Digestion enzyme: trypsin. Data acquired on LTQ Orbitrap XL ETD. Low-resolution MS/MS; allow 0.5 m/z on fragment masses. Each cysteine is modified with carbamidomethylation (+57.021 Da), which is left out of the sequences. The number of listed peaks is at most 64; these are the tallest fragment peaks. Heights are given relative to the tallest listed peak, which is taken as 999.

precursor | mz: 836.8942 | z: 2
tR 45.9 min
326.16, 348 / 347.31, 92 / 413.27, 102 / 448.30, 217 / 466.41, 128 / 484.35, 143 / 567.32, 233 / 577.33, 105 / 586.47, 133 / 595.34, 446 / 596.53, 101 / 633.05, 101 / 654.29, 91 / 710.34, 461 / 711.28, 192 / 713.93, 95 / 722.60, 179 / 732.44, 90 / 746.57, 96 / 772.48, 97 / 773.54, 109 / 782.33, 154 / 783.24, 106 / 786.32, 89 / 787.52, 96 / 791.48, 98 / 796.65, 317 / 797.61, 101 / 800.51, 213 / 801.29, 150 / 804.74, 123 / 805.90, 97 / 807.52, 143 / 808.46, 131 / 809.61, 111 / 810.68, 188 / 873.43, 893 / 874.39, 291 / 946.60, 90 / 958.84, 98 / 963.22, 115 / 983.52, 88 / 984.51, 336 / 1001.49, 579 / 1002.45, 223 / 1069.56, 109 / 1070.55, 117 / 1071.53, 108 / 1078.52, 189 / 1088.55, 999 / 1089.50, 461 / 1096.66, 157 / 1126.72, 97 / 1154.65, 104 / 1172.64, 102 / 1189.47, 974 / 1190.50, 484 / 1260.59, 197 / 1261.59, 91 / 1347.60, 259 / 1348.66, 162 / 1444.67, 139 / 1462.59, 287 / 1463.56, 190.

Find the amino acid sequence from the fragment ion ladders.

The precursor appears at m/z 836.8942 with charge 2+; its neutral mass is 1671.774 Da.

We read the y series from the C-terminus, starting from water plus a proton (19.018):
y? 347.31: +328.29 = a gap, not read here
y? 448.30: +100.99 = T
y? 595.34: +147.04 = F
y? 710.34: +115.00 = D
y? 873.43: +163.09 = Y
y? 1001.49: +128.06 = K/Q
y? 1088.55: +87.06 = S
y? 1189.47: +100.92 = T
y? 1260.59: +71.12 = A
y? 1347.60: +87.01 = S
y? 1462.59: +114.99 = D
Intact peptide (MH+) less the final y ion: 210.19 = possibly L/I + P (order not shown)

The b series goes from the N-terminus, and its starting value is a proton (1.007):
b? 326.16: +325.15 = a gap, not read here
b? 413.27: +87.11 = S
b? 484.35: +71.08 = A
b? 800.51: +316.16 = possibly C(+57.02) + R (order not shown)
b? 1078.52: +278.01 = possibly D + Y, or F + M, or M + M(+15.99) (order not shown)

From these steps alone: [gap 210.19]DSATS(K/Q)YDFT[gap 328.29].

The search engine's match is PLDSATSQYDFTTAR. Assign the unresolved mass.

The gap of 210.19 is PL, calculated 210.137.
The gap of 328.29 is TAR, calculated 328.186.
Whole peptide: calculated 1671.774 Da, measured 1671.774.

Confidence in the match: 0.99
Explained peaks: b3 326.16, y3 347.31, b4 413.27, y4 448.30, b5 484.35, b6-18 567.32, y5-18 577.33, y5 595.34, y5 isotope 596.53, b7-18 654.29, y6 710.34, y6 isotope 711.28, b8-18 782.33, b8 800.51, y7 873.43, y7 isotope 874.39, y8-18 983.52, y8-17 984.51, y8 1001.49, y8 isotope 1002.45, y9-18 1070.55, b10 1078.52, y9 1088.55, y9 isotope 1089.50, y10 1189.47, y10 isotope 1190.50, y11 1260.59, y11 isotope 1261.59, y12 1347.60, y12 isotope 1348.66, y13-18 1444.67, y13 1462.59, y13 isotope 1463.56